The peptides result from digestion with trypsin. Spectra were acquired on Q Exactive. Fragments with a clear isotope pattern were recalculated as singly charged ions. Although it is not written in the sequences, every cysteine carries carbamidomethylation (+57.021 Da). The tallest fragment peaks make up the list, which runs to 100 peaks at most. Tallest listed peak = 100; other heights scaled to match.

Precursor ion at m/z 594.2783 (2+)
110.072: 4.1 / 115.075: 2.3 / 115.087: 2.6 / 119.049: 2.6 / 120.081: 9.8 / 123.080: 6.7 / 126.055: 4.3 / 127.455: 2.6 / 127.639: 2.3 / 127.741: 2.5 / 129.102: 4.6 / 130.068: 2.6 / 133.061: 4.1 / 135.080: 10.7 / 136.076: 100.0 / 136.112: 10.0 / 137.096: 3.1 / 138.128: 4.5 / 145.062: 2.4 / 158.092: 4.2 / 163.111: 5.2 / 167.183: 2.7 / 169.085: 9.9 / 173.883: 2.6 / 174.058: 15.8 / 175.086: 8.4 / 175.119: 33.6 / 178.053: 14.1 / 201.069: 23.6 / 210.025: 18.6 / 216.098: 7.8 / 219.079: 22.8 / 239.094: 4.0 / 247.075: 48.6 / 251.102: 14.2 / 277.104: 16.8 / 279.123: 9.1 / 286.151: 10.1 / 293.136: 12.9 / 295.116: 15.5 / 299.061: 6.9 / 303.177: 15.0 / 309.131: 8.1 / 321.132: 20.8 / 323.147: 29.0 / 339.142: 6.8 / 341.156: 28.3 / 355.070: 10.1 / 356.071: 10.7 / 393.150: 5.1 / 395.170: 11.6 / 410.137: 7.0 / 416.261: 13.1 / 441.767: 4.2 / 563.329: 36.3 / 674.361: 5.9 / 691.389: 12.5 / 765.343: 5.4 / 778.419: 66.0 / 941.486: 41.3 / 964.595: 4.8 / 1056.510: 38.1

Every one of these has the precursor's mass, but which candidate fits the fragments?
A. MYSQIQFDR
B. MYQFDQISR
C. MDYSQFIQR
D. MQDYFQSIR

C

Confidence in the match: almost certain
Fragment assignments:
175.119,y1
303.177,y2
416.261,y3
563.329,y4
691.389,y5
778.419,y6
941.486,y7
1056.510,y8
247.075,b2
410.137,b3
158.092,y1-NH3
286.151,y2-NH3
674.361,y5-NH3
219.079,a2
216.098,internal SQ
251.102,internal YS
120.081,Imm-F
136.076,Imm-Y